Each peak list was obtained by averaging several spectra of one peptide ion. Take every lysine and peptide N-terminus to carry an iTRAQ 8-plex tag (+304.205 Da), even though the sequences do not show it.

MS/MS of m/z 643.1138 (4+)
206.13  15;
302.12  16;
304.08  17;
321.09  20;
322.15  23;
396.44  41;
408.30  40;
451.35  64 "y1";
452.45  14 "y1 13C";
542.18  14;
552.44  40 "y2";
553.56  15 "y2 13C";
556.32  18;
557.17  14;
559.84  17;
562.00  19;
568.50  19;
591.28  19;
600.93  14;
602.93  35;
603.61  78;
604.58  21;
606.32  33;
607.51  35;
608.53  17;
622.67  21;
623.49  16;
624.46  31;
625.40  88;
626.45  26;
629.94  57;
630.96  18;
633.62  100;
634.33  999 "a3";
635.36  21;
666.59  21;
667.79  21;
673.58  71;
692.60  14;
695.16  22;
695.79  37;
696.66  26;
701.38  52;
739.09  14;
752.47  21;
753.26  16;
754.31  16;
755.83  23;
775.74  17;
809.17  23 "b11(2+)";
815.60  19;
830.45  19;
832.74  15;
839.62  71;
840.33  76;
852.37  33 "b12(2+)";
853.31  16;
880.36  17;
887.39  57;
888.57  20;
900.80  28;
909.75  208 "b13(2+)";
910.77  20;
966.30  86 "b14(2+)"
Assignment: LDELIYVESHLSNLSTK
Chance of being right: 98%
Modified residues: only the fixed ones
Elemental formula: C101[13C]14H189N27[15N]2O36
Explained intensity: 48%
Bonds covered: 6 of 16
Protein match: Phosphoribulokinase, chloroplastic (At1g32060, P25697)
Protein positions: 326-342
Protein's organism: Arabidopsis thaliana

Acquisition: Organism of origin: Arabidopsis thaliana. Fragmentation method: CID. Fragments were measured at unit resolution, so match them within 0.5 m/z.